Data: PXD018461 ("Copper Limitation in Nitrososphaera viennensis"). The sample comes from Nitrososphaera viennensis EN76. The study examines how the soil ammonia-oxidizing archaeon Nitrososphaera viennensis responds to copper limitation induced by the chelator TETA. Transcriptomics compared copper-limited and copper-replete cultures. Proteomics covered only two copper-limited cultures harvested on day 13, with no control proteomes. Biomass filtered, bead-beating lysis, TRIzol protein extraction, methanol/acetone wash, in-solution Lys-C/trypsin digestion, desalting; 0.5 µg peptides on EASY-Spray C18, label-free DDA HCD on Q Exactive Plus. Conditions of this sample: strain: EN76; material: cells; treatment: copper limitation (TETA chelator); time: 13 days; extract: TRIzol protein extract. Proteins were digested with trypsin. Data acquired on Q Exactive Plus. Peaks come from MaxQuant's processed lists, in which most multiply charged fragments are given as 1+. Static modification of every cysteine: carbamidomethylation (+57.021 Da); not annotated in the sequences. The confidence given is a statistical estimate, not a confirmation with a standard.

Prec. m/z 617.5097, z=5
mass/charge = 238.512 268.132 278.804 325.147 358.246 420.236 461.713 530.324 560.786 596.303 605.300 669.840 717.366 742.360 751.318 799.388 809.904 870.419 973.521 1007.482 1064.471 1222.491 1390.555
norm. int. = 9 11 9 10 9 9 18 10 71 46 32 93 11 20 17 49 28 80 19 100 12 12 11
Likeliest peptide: AGPSTGLPTRHEQGDLQFAIHAGHGEFPR (highly likely)
Mods: none | Formula: C135H203N43O41 | Explained intensity: 72% | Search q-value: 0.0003 | Protein: 2-oxoacid oxidoreductase (ferredoxin) (NVIE_029480, A0A060HUY1) | Residues: 355-383 | Taxon: Nitrososphaera viennensis | Residues the ladder does not order: A1-Q17, G25-R29
Annotated peaks:
m/z 560.786: y10 2+
m/z 596.303: y11 2+
m/z 605.300: y5
m/z 669.840: y12 2+
m/z 742.360: y6
m/z 799.388: y7
m/z 870.419: y8
m/z 1007.482: y9